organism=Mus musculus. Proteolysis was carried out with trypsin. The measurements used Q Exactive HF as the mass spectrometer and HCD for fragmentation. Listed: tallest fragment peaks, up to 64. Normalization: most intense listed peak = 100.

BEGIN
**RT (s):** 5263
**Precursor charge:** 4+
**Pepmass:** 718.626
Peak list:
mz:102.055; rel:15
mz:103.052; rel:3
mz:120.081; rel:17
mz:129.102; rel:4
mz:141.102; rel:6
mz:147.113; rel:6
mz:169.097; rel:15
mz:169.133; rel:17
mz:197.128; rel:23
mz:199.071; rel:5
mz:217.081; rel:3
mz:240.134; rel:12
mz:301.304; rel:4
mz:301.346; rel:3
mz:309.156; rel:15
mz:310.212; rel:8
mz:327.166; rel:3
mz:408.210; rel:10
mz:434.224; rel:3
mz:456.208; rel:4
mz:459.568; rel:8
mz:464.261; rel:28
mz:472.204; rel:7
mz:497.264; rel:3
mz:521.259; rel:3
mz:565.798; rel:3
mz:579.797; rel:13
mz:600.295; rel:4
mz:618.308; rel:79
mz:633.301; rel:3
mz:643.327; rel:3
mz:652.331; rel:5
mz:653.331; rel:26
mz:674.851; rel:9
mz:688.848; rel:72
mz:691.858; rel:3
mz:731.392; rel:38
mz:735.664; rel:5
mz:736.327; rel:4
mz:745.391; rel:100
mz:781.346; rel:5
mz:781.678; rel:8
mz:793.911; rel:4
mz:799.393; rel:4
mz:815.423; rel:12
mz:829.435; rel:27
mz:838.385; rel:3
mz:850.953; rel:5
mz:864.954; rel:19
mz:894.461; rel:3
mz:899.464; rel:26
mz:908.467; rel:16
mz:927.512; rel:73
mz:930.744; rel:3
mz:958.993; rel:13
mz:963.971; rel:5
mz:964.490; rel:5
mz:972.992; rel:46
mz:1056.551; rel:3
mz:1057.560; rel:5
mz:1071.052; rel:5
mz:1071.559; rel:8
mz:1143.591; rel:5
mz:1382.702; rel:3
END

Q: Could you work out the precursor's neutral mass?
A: The m/z less the proton mass (1.00728), all multiplied by 4, is 2870.475 Da.

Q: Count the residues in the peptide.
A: It has 28 residues.

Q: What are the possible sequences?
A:
1. RRGSGSVDETLFALPAASEPVIPSSAEK (very high, 99%)

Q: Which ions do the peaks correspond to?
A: y1+ +K (147.113); y4+ +SAE (434.224); y5+ +S (521.259); y6+ +P (618.308); y7+ +I (731.392); y9+ +PV (927.512); y9++ (464.261); y10+ +E (1056.551); y11+ +S (1143.591); y14+ +PAA (1382.702); y14++ (691.858); b8++ (408.210); b11++ +ETL (579.797); b12++ +F (653.331); b13++ +A (688.848); b13+++ (459.568); b14++ +L (745.391); b14+++ (497.264); b15++ +P (793.911); b16++ +A (829.435); b17++ +A (864.954); b18++ +S (908.467); b19++ +E (972.992); b21++ +PV (1071.052); y1-H2O+ (129.102); y6-H2O+ (600.295); b18-H2O++ (899.464); internal PA-CO (141.102); internal PA (169.097); internal PV-CO (169.133); internal PV (197.128); internal SE-H2O (199.071); internal SE (217.081); internal PAA (240.134); internal PVI (310.212); internal PAAS (327.166); internal PAASE (456.208); internal PSSAE (472.204); imm. E (102.055); imm. F (120.081); b21++ M+1 (1071.559)